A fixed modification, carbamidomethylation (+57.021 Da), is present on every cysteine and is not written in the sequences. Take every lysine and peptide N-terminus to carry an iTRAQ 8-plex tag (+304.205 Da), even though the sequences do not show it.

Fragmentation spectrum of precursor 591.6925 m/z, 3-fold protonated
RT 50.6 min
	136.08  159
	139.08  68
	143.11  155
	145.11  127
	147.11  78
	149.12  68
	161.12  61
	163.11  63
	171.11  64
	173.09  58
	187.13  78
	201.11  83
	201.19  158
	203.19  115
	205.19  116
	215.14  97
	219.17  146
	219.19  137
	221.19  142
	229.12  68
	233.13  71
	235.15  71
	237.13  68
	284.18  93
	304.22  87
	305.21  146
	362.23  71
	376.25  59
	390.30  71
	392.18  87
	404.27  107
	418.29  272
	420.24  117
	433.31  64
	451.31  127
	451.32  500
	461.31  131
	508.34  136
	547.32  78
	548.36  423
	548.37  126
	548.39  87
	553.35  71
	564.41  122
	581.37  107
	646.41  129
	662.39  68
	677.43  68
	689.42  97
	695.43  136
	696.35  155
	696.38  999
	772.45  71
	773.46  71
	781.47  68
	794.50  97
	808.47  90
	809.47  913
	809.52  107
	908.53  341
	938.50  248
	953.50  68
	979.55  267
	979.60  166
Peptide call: LYDIVAVFPK
P(correct): 99%
Could also be: none close
Mods: only the fixed ones | Formula: C72[13C]14H137N17[15N]2O20 | Calculated mass: 1772.0698 Da | Explained intensity: 44% | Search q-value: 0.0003 | Protein match: Uncharacterized protein (RPP30, A0ABI7X1W7)
Peak assignments:
	136.08  159 "imm(Y)"
	139.08  68 "?"
	143.11  155 "?"
	145.11  127 "?"
	147.11  78 "?"
	149.12  68 "?"
	161.12  61 "?"
	163.11  63 "?"
	171.11  64 "?"
	173.09  58 "?"
	187.13  78 "?"
	201.11  83 "?"
	201.19  158 "?"
	203.19  115 "?"
	205.19  116 "?"
	215.14  97 "?"
	219.17  146 "?"
	219.19  137 "?"
	221.19  142 "?"
	229.12  68 "?"
	233.13  71 "?"
	235.15  71 "?"
	237.13  68 "?"
	284.18  93 "?"
	304.22  87 "?"
	305.21  146 "cleaved tag"
	362.23  71 "?"
	376.25  59 "?"
	390.30  71 "a1"
	392.18  87 "internal-YDI"
	404.27  107 "?"
	418.29  272 "b1"
	420.24  117 "?"
	433.31  64 "?"
	451.31  127 "?"
	451.32  500 "y1"
	461.31  131 "?"
	508.34  136 "?"
	547.32  78 "?"
	548.36  423 "?"
	548.37  126 "y2"
	548.39  87 "?"
	553.35  71 "?"
	564.41  122 "?"
	581.37  107 "b2"
	646.41  129 "?"
	662.39  68 "?"
	677.43  68 "?"
	689.42  97 "?"
	695.43  136 "y3"
	696.35  155 "?"
	696.38  999 "b3"
	772.45  71 "?"
	773.46  71 "?"
	781.47  68 "a4"
	794.50  97 "y4"
	808.47  90 "?"
	809.47  913 "b4"
	809.52  107 "?"
	908.53  341 "b5"
	938.50  248 "?"
	953.50  68 "?"
	979.55  267 "?"
	979.60  166 "b6"

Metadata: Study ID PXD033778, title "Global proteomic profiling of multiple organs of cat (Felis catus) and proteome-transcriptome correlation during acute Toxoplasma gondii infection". Species of origin: Felis catus. Experimental condition: time: 7 days post-infection. The digestion used trypsin. Note that the instrument was TripleTOF 5600.